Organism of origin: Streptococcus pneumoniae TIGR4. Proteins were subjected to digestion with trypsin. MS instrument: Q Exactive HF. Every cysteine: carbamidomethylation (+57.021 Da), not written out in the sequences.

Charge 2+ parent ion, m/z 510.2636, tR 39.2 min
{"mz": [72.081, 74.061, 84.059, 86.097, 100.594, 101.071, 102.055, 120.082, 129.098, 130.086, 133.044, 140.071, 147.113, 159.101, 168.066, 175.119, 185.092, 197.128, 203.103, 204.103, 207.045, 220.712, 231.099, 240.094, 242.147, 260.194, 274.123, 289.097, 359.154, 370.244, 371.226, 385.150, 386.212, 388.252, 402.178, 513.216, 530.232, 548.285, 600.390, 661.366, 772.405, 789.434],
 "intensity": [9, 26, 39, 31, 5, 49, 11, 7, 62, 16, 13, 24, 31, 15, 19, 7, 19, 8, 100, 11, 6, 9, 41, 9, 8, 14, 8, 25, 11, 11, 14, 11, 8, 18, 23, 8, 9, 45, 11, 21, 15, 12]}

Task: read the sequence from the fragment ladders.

Charge 2+ and m/z 510.2636 put the neutral mass of the precursor at 1018.513 Da.

The y ladder begins at 19.018 (water plus a proton) and is read from the C-terminus:
y1 147.113: +128.095 = K
y2 260.194: +113.081 = L/I
y3 388.252: +128.058 = Q
y4 548.285: +160.033 = C(+57.02)
y5 661.366: +113.081 = L/I
y6 789.434: +128.068 = Q
Taking the last y ion from MH+ leaves 230.09 = a gap (could be E + T, in either order)

b ladder as read from the N-terminus, with a proton (1.007) as the base:
b2 231.099: +230.092 = a gap (could be E + T, or M + V, in either order)
b3 359.154: +128.055 = Q

That gives <gap 230.092>QLCQLK; these steps do not settle the rest. Leu and Ile weigh the same, so both are written L.

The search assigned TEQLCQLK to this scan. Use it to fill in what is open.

230.092 Da is TE, whose residues add up to 230.090.
The whole peptide comes to 1018.512 Da, against 1018.513 measured.

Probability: 0.99
Marked peaks: a1 (74.061) | imm. L/I (86.097) | imm. Q (101.071) | imm. E (102.055) | y1-NH3 (130.086) | imm. C(cam) (133.044) | y1 (147.113) | a2 (203.103) | b2 (231.099) | int(QL) (242.147) | y2 (260.194) | int(LC) (274.123) | int(CQ) (289.097) | b3 (359.154) | y3-H2O (370.244) | y3-NH3 (371.226) | y3 (388.252) | int(QLC) (402.178) | y4 (548.285) | y5 (661.366) | y6-NH3 (772.405) | y6 (789.434)